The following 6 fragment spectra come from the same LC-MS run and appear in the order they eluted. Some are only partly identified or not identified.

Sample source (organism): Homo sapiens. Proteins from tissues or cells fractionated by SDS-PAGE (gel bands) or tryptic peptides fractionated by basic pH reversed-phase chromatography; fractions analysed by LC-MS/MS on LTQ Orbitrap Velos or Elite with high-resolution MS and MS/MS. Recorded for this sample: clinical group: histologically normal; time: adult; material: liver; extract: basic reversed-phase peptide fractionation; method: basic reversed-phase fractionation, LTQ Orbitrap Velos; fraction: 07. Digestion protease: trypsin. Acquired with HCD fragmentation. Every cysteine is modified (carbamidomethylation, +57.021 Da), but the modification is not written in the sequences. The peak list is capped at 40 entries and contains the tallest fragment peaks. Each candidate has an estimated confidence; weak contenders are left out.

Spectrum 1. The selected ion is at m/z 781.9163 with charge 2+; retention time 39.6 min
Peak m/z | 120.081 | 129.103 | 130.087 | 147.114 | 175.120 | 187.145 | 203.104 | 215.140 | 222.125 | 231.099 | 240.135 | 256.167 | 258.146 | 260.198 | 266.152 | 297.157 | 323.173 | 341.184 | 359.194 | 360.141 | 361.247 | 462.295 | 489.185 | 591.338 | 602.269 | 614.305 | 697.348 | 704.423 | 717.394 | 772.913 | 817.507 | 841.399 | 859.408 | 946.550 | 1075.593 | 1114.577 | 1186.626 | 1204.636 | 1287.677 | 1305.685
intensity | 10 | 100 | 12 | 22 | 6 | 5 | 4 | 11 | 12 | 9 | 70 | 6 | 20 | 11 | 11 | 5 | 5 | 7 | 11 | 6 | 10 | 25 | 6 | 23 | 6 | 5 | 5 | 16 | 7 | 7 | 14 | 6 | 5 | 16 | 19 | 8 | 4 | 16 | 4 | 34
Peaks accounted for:
* 147.114 = y1+
* 260.198 = y2+
* 361.247 = y3+
* 462.295 = y4+
* 591.338 = y5+
* 704.423 = y6+
* 817.507 = y7+
* 946.550 = y8+
* 1075.593 = y9+
* 1204.636 = y10+
* 1305.685 = y11+
* 717.394 = y12++
* 258.146 = b2+
* 359.194 = b3+
* 859.408 = b7+
* 129.103 = y1-H2O+
* 130.087 = y1-NH3+
* 1186.626 = y10-H2O+
* 1287.677 = y11-H2O+
* 240.135 = b2-H2O+
* 341.184 = b3-H2O+
* 841.399 = b7-H2O+
* 772.913 = precursor-H2O++
* 187.145 = int(TL-CO)
* 203.104 = int(TT)
* 215.140 = int(TL)
* 231.099 = int(TE)
* 360.141 = int(TEE)
* 489.185 = int(TEEE)
Potential peptides:
1) Q[Deamidated]KTEEELLETTLK	0.99
Organism: Homo sapiens

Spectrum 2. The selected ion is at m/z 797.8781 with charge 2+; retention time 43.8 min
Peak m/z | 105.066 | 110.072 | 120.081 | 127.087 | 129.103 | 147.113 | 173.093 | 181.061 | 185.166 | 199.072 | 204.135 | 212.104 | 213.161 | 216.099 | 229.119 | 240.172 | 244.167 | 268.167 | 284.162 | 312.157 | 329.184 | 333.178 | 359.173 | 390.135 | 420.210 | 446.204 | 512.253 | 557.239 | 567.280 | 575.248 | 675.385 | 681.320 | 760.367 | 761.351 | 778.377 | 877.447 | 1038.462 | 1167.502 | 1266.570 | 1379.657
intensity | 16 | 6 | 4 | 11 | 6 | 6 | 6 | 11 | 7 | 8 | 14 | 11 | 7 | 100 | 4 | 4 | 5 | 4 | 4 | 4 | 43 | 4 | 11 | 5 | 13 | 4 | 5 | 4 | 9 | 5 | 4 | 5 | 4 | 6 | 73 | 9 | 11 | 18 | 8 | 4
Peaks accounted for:
* 147.113 = y1+
* 204.135 = y2+
* 333.178 = y3+
* 420.210 = y4+
* 567.280 = y5+
* 1038.462 = y9+
* 1167.502 = y10+
* 1266.570 = y11+
* 1379.657 = y12+
* 216.099 = b2+
* 329.184 = b3+
* 129.103 = y1-H2O+
* 761.351 = y7-H2O+
* 575.248 = y10-H2O++
* 681.320 = y12-H2O++
* 199.072 = b2-NH3+
* 312.157 = b3-NH3+
* 185.166 = int(LV-CO)
* 213.161 = int(LV)
* 229.119 = int(VE)
* 120.081 = immonium F
Potential peptides:
1) SQLVECVPN[Deamidated]FSEGK	0.99
Organism: Homo sapiens

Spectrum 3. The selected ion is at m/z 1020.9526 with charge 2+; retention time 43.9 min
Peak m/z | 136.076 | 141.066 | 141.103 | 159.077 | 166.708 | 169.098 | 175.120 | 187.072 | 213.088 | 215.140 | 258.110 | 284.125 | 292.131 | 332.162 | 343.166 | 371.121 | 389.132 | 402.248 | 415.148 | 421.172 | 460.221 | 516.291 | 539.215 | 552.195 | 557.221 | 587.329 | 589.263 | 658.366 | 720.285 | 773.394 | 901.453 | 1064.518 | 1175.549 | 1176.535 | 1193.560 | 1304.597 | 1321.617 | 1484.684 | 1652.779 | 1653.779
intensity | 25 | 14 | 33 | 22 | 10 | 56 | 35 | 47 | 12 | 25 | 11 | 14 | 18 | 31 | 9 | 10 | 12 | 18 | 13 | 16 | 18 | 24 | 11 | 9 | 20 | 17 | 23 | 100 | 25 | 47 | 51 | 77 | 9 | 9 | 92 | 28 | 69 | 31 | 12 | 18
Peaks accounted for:
* 175.120 = y1+
* 402.248 = y3+
* 516.291 = y4+
* 587.329 = y5+
* 658.366 = y6+
* 773.394 = y7+
* 901.453 = y8+
* 1064.518 = y9+
* 1193.560 = y10+
* 1321.617 = y11+
* 1484.684 = y12+
* 1652.779 = y14+
* 187.072 = b2+
* 389.132 = b4+
* 557.221 = b6+
* 720.285 = b7+
* 1175.549 = y10-H2O+
* 1176.535 = y10-NH3+
* 1304.597 = y11-NH3+
* 371.121 = b4-H2O+
* 539.215 = b6-H2O+
* 159.077 = a2+
* 141.103 = int(PA-CO)
* 169.098 = int(PA)
* 213.088 = int(DP)
* 258.110 = int(QQ[Deamidated])
* 284.125 = int(DPA)
* 292.131 = int(YQ)
* 332.162 = int(PAY)
* 421.172 = int(YQQ[Deamidated])
* 460.221 = int(PAYQ)
* 589.263 = int(PAYQQ[Deamidated])
* 136.076 = immonium Y
* 1653.779 = y14+ isotope
Potential peptides:
1) GESDPAYQQ[Deamidated]YQDAANNLR	0.99
Organism: Homo sapiens

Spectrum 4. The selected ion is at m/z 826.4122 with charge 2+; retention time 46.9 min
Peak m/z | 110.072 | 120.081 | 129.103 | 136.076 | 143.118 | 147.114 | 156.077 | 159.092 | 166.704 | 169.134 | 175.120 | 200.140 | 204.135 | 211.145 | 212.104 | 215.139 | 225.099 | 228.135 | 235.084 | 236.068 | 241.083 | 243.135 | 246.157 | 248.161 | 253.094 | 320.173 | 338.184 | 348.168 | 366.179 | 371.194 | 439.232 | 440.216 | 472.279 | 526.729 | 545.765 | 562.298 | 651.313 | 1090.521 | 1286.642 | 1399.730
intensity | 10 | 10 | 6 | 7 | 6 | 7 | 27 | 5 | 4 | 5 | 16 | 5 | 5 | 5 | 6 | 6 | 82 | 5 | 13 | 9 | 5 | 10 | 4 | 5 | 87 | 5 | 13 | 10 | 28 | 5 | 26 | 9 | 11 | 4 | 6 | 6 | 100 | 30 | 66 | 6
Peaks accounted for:
* 175.120 = y1+
* 338.184 = y2+
* 439.232 = y3+
* 651.313 = y5+
* 440.216 = y7++
* 1090.521 = y9+
* 545.765 = y9++
* 1286.642 = y11+
* 1399.730 = y12+
* 253.094 = b2+
* 366.179 = b3+
* 562.298 = b5+
* 320.173 = y2-H2O+
* 235.084 = b2-H2O+
* 236.068 = b2-NH3+
* 348.168 = b3-H2O+
* 225.099 = a2+
* 200.140 = int(NL-CO)
* 211.145 = int(LP)
* 212.104 = int(PN)
* 228.135 = int(NL)
* 110.072 = immonium H
* 136.076 = immonium Y
Potential peptides:
1) N[Deamidated]HLPVPNLDPDTYR	0.99
Organism: Homo sapiens

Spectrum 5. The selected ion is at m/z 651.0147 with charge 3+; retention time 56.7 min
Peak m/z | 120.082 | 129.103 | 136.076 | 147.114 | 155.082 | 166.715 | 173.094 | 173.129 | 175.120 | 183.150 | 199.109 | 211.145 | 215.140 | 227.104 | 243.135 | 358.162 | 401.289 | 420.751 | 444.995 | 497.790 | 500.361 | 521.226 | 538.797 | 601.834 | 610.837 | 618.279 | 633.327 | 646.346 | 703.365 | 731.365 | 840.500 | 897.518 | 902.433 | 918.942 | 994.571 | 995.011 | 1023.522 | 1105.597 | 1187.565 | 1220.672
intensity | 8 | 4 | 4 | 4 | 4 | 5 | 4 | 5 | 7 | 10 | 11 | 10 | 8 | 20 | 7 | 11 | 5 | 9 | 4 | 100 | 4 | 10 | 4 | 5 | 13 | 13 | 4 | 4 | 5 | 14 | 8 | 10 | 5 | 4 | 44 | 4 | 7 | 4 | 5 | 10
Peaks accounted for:
* 175.120 = y1+
* 401.289 = y3+
* 500.361 = y4+
* 840.500 = y7+
* 420.751 = y7++
* 897.518 = y8+
* 994.571 = y9+
* 497.790 = y9++
* 1220.672 = y11+
* 610.837 = y11++
* 243.135 = b2+
* 358.162 = b3+
* 521.226 = b4+
* 618.279 = b5+
* 731.365 = b6+
* 1105.597 = y10-H2O+
* 601.834 = y11-H2O++
* 215.140 = a2+
* 703.365 = a6+
* 155.082 = int(PG)
* 183.150 = int(PI-CO)
* 199.109 = int(PE-CO)
* 211.145 = int(PI)
* 227.104 = int(PE)
* 136.076 = immonium Y
Potential peptides:
1) LEN[Deamidated]YPIPEPGPNEVLLR	0.99
Organism: Homo sapiens

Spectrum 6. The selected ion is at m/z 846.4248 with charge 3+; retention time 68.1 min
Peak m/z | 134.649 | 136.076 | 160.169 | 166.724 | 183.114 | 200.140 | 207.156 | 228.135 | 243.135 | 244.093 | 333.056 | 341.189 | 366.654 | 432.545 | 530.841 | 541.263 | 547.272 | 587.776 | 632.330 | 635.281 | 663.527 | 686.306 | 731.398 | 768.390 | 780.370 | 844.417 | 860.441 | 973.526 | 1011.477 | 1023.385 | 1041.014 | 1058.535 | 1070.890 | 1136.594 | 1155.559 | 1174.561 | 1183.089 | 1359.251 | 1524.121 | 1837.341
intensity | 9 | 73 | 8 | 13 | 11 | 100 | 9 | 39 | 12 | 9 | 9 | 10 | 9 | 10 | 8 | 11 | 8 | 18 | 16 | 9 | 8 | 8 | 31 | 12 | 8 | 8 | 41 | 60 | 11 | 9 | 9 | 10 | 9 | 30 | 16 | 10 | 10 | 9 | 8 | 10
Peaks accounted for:
* 632.330 = y5+
* 731.398 = y6+
* 860.441 = y7+
* 973.526 = y8+
* 1136.594 = y9+
* 1155.559 = y19++
* 228.135 = b2+
* 768.390 = b7+
* 200.140 = a2+
* 243.135 = int(LE)
* 244.093 = int(NE)
* 541.263 = int(PTVNE)
* 136.076 = immonium Y
Potential peptides:
1) NIPTVNENLENYYLEVN[Deamidated]QLEK	0.55
2) NIPTVNENLENYYLEVNQ[Deamidated]LEK	0.35
Organism: Homo sapiens